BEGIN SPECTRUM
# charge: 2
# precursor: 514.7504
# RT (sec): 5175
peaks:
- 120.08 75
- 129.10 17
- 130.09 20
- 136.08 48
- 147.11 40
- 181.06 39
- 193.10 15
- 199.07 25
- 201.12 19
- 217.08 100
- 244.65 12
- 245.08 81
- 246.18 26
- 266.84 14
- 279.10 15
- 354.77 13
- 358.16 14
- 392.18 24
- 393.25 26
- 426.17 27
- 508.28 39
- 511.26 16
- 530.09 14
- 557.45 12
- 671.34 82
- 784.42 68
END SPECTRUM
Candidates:
#1 DELYDFVK [99%]
Explained intensity: 80%; Source protein: Lsm14-like N-terminal domain-containing protein (RvY_18031-1, A0A1D1W7V6)
Interpreted peaks: imm. F (120.08), y1-H2O (129.10), y1-NH3 (130.09), imm. Y (136.08), y1 (147.11), a2 (217.08), b2 (245.08), y2 (246.18), YD internal (279.10), b3 (358.16), LYD internal (392.18), y3 (393.25), YDF internal (426.17), y4 (508.28), y5 (671.34), y6 (784.42)

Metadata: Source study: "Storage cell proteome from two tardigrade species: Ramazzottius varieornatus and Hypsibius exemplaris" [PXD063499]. The study's record names Ramazzottius varieornatus and Hypsibius exemplaris. The sample: material: storage cells; treatment: starved 48 h. The proteins had been digested by trypsin. Measured on Orbitrap Exploris 480 (HCD).